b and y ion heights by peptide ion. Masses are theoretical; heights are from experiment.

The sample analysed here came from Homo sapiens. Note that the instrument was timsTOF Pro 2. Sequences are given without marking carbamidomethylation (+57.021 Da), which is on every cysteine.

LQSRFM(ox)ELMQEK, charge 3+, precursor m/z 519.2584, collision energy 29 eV
(390.197, 44) b6(2+)
(614.297, 30) y9(2+)
(705.331, 25) b11(2+)
(721.842, 100) y11(2+)
(779.387, 21) b6
(924.417, 20) y7

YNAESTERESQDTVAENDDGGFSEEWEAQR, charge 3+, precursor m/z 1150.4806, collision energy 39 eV
(478.193, 54) b4
(503.257, 100) y4
(805.850, 39) b14(2+)
(1020.425, 47) b18(2+)
(1077.938, 39) b19(2+)

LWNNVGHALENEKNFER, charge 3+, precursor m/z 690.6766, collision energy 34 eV
(304.162, 55) y2
(347.188, 73) y5(2+)
(528.257, 53) b4
(565.273, 20) y4
(589.794, 83) y9(2+)
(625.312, 98) y10(2+)
(627.325, 100) b5
(722.352, 53) y12(2+)
(828.908, 64) y14(2+)
(936.453, 49) y7
(978.969, 65) y16(2+)
(1065.496, 21) y8